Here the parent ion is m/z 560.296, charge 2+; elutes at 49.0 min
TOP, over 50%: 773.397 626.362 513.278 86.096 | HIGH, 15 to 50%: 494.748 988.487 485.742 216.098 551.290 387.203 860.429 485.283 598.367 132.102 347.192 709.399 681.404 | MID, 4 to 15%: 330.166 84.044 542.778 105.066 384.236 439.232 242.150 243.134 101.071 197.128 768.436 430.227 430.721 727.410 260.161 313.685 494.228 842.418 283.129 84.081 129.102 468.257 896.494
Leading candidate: RLNELM[Oxidation]SQI 99%
Mods: oxidation on M6 | Explained intensity: 87% | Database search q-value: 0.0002 | Protein's organism: Homo sapiens | Measured neutral mass: 1118.577 Da | Residues the ladder does not order: R1-N3
Matched peaks: b6 (773.397); b5 (626.362); b4 (513.278); imm. L/I (86.096); b8++ (494.748); b8 (988.487); b8-H2O++ (485.742); int. SQ (216.098); p-H2O++ (551.290); b6++ (387.203); b7 (860.429); a4 (485.283); a5 (598.367); y1 (132.102); y3 (347.192); b6-CH4SO (709.399); y3-NH3 (330.166); imm. E-H2O (84.044); b3 (384.236); y2-H2O (242.150); y2-NH3 (243.134); imm. Q (101.071); y4-CH4SO (430.227); b7++ (430.721); y2 (260.161); b5++ (313.685); y4 (494.228); b7-H2O (842.418)

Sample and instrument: Sample organism: Homo sapiens. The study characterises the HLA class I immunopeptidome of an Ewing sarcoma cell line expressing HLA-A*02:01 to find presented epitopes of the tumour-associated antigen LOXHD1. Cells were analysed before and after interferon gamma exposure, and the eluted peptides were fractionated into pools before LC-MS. The sample: run type: fraction series; strain: SK-N-MC expressing HLA-A*02:01; material: cells; health: Ewing sarcoma; treatment: interferon gamma; dose: 100 IU/mL; time: 24 h; extract: HLA class I peptides (bb7.2 immunoprecipitation); fraction: 3. No protease step here; the peptides were measured undigested. Tandem mass spectra were obtained on Orbitrap Fusion by means of HCD fragmentation.